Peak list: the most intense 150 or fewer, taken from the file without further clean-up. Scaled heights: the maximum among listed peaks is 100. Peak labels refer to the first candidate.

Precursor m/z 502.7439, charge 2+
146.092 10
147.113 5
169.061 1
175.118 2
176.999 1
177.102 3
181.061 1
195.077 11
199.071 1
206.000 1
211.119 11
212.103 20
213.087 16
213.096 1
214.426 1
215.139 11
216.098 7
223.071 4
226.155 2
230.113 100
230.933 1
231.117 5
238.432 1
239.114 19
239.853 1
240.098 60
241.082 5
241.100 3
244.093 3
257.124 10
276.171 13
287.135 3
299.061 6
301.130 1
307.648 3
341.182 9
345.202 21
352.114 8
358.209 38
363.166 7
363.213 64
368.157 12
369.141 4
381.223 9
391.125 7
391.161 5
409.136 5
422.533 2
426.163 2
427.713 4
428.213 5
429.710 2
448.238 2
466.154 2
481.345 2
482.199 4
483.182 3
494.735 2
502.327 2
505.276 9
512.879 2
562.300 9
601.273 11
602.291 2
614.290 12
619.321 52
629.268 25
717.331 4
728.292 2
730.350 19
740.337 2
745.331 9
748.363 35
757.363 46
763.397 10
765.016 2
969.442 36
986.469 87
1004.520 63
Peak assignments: 212.103 [y2-H2O], 213.087 [y2-NH3], 226.155 [internal KP], 230.113 [y2], 231.117 [y2 isotope], 239.114 [b2-H2O], 240.098 [b2-NH3], 241.100 [b2-NH3 isotope], 244.093 [internal EGG], 257.124 [b2], 276.171 [internal FK], 341.182 [y3-NH3], 358.209 [y3], 368.157 [b3-H2O], 369.141 [b3-NH3], 391.161 [internal EGGF], 426.163 [b4-NH3], 427.713 [b8-H2O++], 429.710 [y8-H2O++], 482.199 [b5-H2O], 483.182 [b5-NH3], 505.276 [y4], 562.300 [y5], 602.291 [y6-NH3], 619.321 [y6], 629.268 [b6-H2O], 730.350 [y7-H2O], 748.363 [y7], 757.363 [b7-H2O]
ID: QQEGGFKPN
P(correct): 99%
PTMs: none
Chemical formula: C43H65N13O15
Calculated monoisotopic mass: 1003.4723 Da
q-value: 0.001
Source protein: Paraspeckle component 1 (Pspc1, Q8R326)
Residues: 374-382
Specificity: one end was not made by the enzyme
Stretches of unproven order: P8-N9

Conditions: The sample was obtained from Mus musculus. Recorded for this sample: material: RNA pull-down eluate from differentiated neuronal cell lysate; extract: desthiobiotinylated RNA affinity purification. The protein sample was treated with trypsin for digestion. Instrument for these spectra: Q Exactive HF. Charge deconvolution was applied to those fragments whose charge was readable.